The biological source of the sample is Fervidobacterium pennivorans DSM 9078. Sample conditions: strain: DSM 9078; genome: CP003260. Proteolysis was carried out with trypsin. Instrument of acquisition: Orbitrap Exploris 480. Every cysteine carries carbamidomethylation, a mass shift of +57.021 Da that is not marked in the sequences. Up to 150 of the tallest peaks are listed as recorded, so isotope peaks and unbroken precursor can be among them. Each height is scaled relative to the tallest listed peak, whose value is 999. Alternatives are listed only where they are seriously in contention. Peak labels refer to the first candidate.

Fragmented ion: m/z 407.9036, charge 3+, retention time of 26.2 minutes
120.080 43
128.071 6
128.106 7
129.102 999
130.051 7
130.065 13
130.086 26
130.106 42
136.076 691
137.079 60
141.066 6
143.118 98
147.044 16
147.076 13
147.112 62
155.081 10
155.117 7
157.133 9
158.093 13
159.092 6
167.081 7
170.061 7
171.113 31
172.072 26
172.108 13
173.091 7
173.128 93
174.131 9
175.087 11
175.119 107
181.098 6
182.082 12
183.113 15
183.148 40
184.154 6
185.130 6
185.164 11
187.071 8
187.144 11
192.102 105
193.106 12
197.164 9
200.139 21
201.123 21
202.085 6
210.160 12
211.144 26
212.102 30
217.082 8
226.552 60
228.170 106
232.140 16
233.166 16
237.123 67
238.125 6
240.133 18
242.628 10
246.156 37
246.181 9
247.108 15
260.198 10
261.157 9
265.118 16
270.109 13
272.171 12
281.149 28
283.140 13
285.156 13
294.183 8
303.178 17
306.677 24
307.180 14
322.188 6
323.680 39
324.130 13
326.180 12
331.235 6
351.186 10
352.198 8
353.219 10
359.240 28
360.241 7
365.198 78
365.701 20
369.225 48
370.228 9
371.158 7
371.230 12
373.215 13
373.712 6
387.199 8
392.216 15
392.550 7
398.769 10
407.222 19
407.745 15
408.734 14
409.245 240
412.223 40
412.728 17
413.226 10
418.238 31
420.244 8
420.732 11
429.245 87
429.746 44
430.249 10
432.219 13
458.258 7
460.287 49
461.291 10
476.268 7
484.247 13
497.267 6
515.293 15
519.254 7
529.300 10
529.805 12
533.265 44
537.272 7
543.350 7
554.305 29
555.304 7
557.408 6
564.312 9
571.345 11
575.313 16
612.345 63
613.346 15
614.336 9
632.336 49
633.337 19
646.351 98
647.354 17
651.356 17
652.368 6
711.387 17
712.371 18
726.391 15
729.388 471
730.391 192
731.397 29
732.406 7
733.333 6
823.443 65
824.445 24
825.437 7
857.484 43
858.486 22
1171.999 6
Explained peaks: 158.093 y1-NH3; 175.119 y1; 272.171 y2; 326.180 y6^2; 352.198 y3-NH3; 353.219 b3-H2O; 369.225 y3; 370.228 y3 isotope; 371.230 b3; 418.238 b8-H2O^2; 458.258 b4; 515.293 b10-H2O^2; 537.272 y5-NH3; 543.350 a5; 554.305 y5; 555.304 y5 isotope; 571.345 b5; 651.356 y6
Proposed peptide: KLESIPGQPPR
Confidence: weak, 55%
Neutral mass: 1220.689 Da